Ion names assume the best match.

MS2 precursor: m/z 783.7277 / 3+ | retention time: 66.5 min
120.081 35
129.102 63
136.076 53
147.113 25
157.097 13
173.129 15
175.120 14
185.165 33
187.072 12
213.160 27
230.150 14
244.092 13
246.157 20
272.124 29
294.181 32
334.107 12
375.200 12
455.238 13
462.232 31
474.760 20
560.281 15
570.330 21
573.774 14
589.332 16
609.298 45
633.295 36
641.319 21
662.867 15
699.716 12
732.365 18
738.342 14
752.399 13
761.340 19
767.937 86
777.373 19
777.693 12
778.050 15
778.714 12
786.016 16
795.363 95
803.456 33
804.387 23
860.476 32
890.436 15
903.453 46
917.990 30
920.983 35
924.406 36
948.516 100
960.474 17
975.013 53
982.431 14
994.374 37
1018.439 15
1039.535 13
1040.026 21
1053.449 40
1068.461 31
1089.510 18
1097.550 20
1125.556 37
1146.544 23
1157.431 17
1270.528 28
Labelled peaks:
  175.120 y1
  589.332 y5
  752.399 y6
  948.516 y8
  474.760 y8^2+
  662.867 y11^2+
  767.937 y13^2+
  803.456 y14^2+
  860.476 y15^2+
  917.990 y16^2+
  975.013 y17^2+
  1039.535 y18^2+
  1125.556 y20^2+
  157.097 b2
  272.124 b3
  129.102 a2
  778.050 prec-NH3^3+
  120.081 F immonium
  136.076 Y immonium
Likeliest peptide: VGDENDNAPLFTKPVYEVSVR (confident)
Modified residues: none
Chemical formula: C104H161N27O35
Cleavages seen: 13 of 20
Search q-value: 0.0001
Organism: Rattus norvegicus
Observed mass: 2348.161 Da
Residues the ladder does not order: P9-L10, F11-K13, P14-V15, E17-V20
Likely also present: AFVHWYVGEGM(ox)EEGEFSEAR (3+), giving y2 246.157, y3 375.200, b4 455.238, y4 462.232, y5 609.298, b5 641.319, y6 738.342, y7 795.363, b6 804.387, b7 903.453, y8 924.406, b8 960.474, y9 1053.449, b10 1146.544

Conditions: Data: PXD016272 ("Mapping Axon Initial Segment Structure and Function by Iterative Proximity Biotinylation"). Species sampled: Rattus norvegicus. Recorded for this sample: strain: Sprague-Dawley; material: primary hippocampal neurons; extract: streptavidin pull-down of biotinylated proteins. The digestion used trypsin. The peptide ions were fragmented by HCD.